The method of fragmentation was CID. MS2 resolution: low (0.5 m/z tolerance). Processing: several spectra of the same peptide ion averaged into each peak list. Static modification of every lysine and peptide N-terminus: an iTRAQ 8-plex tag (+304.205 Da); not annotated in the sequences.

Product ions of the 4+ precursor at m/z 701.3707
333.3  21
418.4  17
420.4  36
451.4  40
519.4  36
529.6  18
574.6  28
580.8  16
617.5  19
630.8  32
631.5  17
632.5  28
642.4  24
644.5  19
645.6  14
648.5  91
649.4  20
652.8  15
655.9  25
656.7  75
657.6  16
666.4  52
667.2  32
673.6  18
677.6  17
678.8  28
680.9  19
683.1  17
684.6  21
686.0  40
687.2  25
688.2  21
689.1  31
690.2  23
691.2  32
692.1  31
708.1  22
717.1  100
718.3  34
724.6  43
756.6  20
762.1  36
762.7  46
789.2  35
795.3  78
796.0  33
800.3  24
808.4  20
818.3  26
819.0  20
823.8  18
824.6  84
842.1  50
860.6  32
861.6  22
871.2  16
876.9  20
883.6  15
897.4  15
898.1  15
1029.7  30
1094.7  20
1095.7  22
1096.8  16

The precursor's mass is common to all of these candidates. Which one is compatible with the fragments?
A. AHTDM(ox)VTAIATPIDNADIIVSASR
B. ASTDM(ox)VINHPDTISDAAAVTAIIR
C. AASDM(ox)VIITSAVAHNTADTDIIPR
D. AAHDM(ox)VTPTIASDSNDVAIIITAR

AHTDM(ox)VTAIATPIDNADIIVSASR, choice A.

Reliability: 99%
Peak labels: 333.3 [y3], 420.4 [y4], 519.4 [y5], 574.6 [b8++], 630.8 [b9++], 632.5 [y6], 666.4 [b10++], 686.0 [y13++], 717.1 [b11++], 860.6 [y8], 861.6 [y8 13C], 1029.7 [b17++]